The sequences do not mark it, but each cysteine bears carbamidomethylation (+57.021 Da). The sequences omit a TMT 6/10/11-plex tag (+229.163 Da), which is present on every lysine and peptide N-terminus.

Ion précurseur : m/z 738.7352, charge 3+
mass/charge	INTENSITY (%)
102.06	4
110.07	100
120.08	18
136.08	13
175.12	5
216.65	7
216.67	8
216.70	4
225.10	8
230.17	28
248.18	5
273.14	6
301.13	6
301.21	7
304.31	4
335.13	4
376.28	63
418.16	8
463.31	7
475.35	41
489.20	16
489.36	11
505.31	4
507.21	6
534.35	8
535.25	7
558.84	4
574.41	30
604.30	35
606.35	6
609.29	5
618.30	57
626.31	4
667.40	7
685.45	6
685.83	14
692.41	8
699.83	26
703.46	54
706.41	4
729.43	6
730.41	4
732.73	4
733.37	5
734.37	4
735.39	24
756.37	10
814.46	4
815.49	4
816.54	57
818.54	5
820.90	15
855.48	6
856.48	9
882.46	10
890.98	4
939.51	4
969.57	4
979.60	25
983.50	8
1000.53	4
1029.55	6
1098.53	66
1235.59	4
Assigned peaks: [(102.06, "E immonium"), (110.07, "H immonium"), (120.08, "F immonium"), (136.08, "Y immonium"), (230.17, "tag ion"), (273.14, "int(HY-CO)"), (301.13, "int(HY)"), (301.21, "b1"), (376.28, "y1"), (475.35, "y2"), (558.84, "y7²⁺"), (574.41, "y3"), (609.29, "b9-H2O²⁺"), (618.30, "b9²⁺"), (685.45, "y4-H2O"), (699.83, "b10²⁺"), (703.46, "y4"), (732.73, "p-H2O³⁺"), (735.39, "b5"), (756.37, "b11²⁺"), (816.54, "y5"), (820.90, "b12²⁺"), (882.46, "b6"), (979.60, "y6"), (983.50, "b7"), (1098.53, "b8"), (1235.59, "b9")]
Peptide call: AFGTEFTDHYIEVVK
Certainty: near certain
Not ruled out: none close
Elemental formula: C98[13C]8H158N20[15N]2O29
Calculated mass: 2213.1774 Da
Error: +2.9 ppm
Matched intensity: 73%
Bond coverage: 11 of 14
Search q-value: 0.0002
Neutral mass: 2213.184 Da
Stretches of unproven order: F2-E5

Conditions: The biological material was derived from Rattus norvegicus. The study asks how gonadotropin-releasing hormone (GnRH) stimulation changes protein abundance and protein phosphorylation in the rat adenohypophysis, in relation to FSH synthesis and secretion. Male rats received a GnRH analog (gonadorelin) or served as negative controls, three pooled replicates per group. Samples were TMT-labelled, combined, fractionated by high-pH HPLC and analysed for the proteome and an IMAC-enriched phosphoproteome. Conditions of this sample: material: adenohypophysis; multiplexed conditions: negative control and GnRH (gonadorelin) treated. The digestion used trypsin. Measured on Q Exactive HF (HCD).